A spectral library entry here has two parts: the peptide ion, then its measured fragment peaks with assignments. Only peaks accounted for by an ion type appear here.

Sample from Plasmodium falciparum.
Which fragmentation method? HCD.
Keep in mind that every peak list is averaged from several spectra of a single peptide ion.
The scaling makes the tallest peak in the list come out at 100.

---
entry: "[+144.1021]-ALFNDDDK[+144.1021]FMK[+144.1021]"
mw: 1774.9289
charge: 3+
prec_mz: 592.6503
mz: [145.109,291.215,421.264,470.261,478.777,536.290,569.322,586.974,590.339,604.314,650.825,705.368,724.357,780.899,820.396,935.422]
intensity: [18,100,93,7,48,26,15,9,6,10,15,12,16,10,20,8]
assignment: ["intact tag","y1","y4++","y5-NH3++","y5++","y6++","y3","prec-NH3+++","b4","b8++","y8++","b5","y9++","y10++","b6","b7"]
Chance of being right: 99%

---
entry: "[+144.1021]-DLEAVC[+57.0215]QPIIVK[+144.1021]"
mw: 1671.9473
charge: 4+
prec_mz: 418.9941
mz: [101.072,102.056,133.044,145.109,183.150,211.146,232.113,260.109,260.138,289.099,291.217,324.231,345.228,373.223,386.153,388.169,390.287,474.273,502.268,503.372,555.293,573.305,616.457,672.375,713.511]
intensity: [6,9,38,11,32,14,3,6,42,29,100,5,7,26,3,2,66,7,42,32,5,50,3,14,9]
assignment: ["immonium Q","immonium E","immonium C(cam)","intact tag","PI-CO internal","PI internal","VC[+57.0215]-CO internal","VC[+57.0215] internal","b1","C[+57.0215]Q internal","y1","PII internal","a2","b2","C[+57.0215]QP internal","VC[+57.0215]Q internal","y2","a3","b3","y3","b4-H2O","b4","y4","b5","y5"]
Chance of being right: 99%

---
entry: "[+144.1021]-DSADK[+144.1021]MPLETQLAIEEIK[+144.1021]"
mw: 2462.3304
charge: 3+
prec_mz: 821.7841
mz: [145.108,157.134,183.149,185.129,211.144,215.139,230.113,243.134,260.136,291.215,340.187,403.219,404.300,418.207,468.739,515.332,517.267,533.234,533.342,546.301,569.294,573.808,614.381,638.330,644.375,662.386,679.848,688.855,743.877,752.883,775.470,805.432,809.426,844.945,845.435,846.508,908.476,936.471,959.591]
intensity: [21,6,10,6,8,5,7,8,14,100,7,28,72,5,45,27,16,63,35,7,6,36,5,66,19,54,34,23,15,33,39,23,15,10,14,49,7,27,17]
assignment: ["intact tag","LA-CO internal","PL-CO internal","LA internal","PL internal","LE-CO internal","TQ internal","LE internal","b1","y1","PLE internal","b5++","y2","b3","b6++","y3-H2O","b7++","b4","y3","SADK[+144.1021] internal","PLETQ internal","b8++","K[+144.1021]MPL internal","b9++","y4-H2O","y4","b10-H2O++","b10++","b11-H2O++","b11++","y5","b5","b12++","b13++","b13++ iso1","y6","a6","b6","y7"]
Chance of being right: 99%

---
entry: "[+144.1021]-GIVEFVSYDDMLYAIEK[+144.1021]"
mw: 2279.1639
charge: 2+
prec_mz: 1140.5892
mz: [136.076,145.109,174.135,201.123,202.130,223.108,229.118,235.108,251.102,287.220,291.215,315.215,360.159,362.101,376.186,386.289,394.125,402.247,414.284,420.258,481.157,515.333,533.343,543.327,604.380,662.401,690.396,767.443,789.464,858.486,876.498,880.529,1011.569,1269.615,1491.714]
intensity: [26,19,11,7,49,5,7,4,5,47,86,90,4,5,5,26,6,18,63,41,9,11,28,100,29,14,47,20,19,8,5,6,6,8,5]
assignment: ["immonium Y","intact tag","a1","VE-CO internal","b1","SY-CO internal","VE internal","YA internal","SY internal","a2","y1","b2","DML internal","DDM internal","VEF internal","a3","YDD internal","y2-H2O","b3","y2","SYDD internal","y3-H2O","y3","b4","y4","a5","b5","y5","b6","b7-H2O","b7","y6","y7","b10","y11"]
Chance of being right: 99%